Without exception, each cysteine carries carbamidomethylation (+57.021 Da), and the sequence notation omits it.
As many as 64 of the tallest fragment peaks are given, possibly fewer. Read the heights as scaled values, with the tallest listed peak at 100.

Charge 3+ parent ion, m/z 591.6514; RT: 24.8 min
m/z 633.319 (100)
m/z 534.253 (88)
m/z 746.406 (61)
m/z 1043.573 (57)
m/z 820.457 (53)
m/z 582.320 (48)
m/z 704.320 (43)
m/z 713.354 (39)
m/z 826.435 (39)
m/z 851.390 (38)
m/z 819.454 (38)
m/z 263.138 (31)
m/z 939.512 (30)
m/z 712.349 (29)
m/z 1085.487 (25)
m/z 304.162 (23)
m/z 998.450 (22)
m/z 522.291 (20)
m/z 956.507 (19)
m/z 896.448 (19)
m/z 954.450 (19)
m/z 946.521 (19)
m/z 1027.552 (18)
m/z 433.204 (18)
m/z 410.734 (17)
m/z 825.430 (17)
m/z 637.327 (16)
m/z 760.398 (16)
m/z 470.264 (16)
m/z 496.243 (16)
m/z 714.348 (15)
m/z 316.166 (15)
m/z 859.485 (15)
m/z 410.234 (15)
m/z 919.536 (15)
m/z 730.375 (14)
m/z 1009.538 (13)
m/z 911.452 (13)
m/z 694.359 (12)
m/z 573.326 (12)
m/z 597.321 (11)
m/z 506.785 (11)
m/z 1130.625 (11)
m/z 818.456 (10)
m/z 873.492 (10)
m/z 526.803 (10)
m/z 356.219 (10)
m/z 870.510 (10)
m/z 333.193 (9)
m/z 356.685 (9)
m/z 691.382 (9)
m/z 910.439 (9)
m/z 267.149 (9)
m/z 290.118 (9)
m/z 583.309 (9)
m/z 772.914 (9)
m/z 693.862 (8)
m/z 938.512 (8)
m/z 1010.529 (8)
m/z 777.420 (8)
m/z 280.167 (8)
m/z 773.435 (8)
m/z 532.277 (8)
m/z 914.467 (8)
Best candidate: VLTGGNTSPSLLVTEER (confidence 99%)
PTMs: none
Calculated monoisotopic mass: 1771.9316 Da
Intensity explained: 38%
Backbone bonds with an ion: 8 of 16
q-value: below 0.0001
From protein: 3-hydroxyacyl-CoA dehydrogenase (MXAN_5136, Q1D233)
Precursor neutral mass: 1771.932 Da
Peak assignments:
304.162	y2 +ER
433.204	y3 +E
534.253	y4 +T
633.319	y5 +V
746.406	y6 +L
859.485	y7 +L
946.521	y8 +S
1043.573	y9 +P
522.291	y9++
730.375	b8
914.467	b10 +PS
1027.552	b11 +L
713.354	b8-NH3
896.448	b10-H2O
1009.538	b11-H2O
Probably co-isolated: ELLLDMYRK, charge 2, m/z 590.82; its peaks: b3 356.219, y4 597.321, y5 712.349, y6 825.430, y7 938.512

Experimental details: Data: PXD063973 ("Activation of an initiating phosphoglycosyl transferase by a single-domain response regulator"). Sample source (organism): Myxococcus xanthus DK 1622. Sample details: strain: DK1622 background; material: cells. For digestion, trypsin was used. MS/MS on Orbitrap Exploris 480, fragmentation by HCD.